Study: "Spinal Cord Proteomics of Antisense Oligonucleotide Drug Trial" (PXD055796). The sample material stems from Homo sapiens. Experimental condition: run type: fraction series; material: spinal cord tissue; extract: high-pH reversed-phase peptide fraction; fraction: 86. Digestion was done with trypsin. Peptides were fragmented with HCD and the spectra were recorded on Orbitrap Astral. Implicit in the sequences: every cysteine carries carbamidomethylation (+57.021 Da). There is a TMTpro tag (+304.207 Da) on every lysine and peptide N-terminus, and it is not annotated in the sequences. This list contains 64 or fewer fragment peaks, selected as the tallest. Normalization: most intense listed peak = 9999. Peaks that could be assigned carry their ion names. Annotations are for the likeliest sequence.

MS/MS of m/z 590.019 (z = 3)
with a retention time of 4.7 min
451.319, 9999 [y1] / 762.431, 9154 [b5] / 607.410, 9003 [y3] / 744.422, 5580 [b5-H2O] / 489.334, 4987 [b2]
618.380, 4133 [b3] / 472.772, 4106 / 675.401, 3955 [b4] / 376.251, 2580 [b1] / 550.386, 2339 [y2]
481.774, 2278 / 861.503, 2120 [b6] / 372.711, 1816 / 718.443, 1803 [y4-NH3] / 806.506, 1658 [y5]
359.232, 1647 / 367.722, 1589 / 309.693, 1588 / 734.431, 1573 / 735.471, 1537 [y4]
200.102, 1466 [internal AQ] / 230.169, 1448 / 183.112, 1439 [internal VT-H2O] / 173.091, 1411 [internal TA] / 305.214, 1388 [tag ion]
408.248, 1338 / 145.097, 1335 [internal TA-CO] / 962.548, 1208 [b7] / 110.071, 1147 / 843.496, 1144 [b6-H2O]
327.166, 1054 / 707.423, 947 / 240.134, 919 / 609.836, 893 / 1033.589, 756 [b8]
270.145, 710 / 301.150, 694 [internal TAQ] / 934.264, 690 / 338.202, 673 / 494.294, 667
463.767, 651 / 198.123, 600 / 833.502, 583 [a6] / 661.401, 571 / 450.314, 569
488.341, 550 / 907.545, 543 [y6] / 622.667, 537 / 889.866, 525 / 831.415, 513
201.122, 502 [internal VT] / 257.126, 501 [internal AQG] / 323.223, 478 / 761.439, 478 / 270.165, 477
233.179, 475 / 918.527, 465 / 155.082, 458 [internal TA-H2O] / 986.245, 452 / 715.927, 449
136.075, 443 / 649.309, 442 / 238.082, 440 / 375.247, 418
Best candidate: AIEGSVTAQGVK, probability 99%
PTMs: only the fixed ones
Chemical formula: C65[13C]14H136N16[15N]4O24
Monoisotopic mass: 1767.0387 Da
Share of listed intensity explained: 68%
Bonds covered: 11 of 11
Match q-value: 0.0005
From protein: Chloride channel protein 2 (CLCN2, P51788)
Residues: 838-849
Organism: Homo sapiens
Neutral mass: 1767.035 Da
Residues whose order the peaks leave open: none